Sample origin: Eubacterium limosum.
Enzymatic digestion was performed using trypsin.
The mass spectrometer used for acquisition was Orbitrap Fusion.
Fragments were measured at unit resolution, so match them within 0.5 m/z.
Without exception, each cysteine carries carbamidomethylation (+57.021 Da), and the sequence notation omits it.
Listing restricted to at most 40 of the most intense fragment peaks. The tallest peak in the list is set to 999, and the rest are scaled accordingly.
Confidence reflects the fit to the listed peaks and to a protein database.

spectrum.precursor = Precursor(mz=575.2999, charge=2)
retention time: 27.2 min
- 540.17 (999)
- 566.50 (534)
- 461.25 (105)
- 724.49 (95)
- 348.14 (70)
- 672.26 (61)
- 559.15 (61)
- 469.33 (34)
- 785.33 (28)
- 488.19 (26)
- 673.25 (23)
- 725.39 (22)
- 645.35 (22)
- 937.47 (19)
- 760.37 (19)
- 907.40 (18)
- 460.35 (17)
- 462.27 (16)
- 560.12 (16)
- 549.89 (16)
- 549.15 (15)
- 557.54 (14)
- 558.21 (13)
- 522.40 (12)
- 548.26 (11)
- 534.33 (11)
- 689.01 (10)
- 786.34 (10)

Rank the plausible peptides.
{"QNFDAIISNK": "99%"}

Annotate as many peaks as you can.
  348.14 y3 +SNK
  461.25 y4 +I
  645.35 y6 +AI
  488.19 b4-NH3
  559.15 b5-NH3
  672.26 b6-NH3
  785.33 b7-NH3
  566.50 precursor-H2O 2+
  462.27 y4 isotope
  560.12 b5-NH3 isotope
  673.25 b6-NH3 isotope
  786.34 b7-NH3 isotope

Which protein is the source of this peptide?
Nickel ABC transporter substrate-binding protein (nikA, A0ABT5ULU8), residues 115 to 124; number of other genes with the same peptide: 1.

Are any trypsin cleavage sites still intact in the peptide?
None.